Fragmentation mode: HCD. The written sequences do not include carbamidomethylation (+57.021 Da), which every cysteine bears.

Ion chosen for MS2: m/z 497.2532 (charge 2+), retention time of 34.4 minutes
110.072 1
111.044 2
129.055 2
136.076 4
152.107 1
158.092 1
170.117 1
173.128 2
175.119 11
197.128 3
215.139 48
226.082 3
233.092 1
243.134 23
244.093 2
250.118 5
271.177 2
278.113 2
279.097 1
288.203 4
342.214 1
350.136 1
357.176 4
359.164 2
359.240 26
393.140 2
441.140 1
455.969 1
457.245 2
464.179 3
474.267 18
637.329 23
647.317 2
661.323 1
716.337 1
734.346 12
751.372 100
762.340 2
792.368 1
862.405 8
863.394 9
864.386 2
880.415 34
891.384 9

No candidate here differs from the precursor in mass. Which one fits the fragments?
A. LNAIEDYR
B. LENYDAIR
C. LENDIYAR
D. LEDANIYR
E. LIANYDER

LENYDAIR (B). The b and y ion matches total 2 for A, 9 for B, 6 for C, 4 for D and 2 for E.

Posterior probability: 99%
Peak annotations: {"175.119": "y1", "288.203": "y2", "359.240": "y3", "474.267": "y4", "637.329": "y5", "751.372": "y6", "880.415": "y7", "243.134": "b2", "357.176": "b3", "158.092": "y1-NH3", "271.177": "y2-NH3", "342.214": "y3-NH3", "457.245": "y4-NH3", "734.346": "y6-NH3", "862.405": "y7-H2O", "863.394": "y7-NH3", "215.139": "a2", "226.082": "internal-EN-H2O", "244.093": "internal-EN", "250.118": "internal-NY-CO", "278.113": "internal-NY", "279.097": "internal-YD", "350.136": "internal-YDA", "393.140": "internal-NYD", "464.179": "internal-NYDA", "136.076": "imm(Y)"}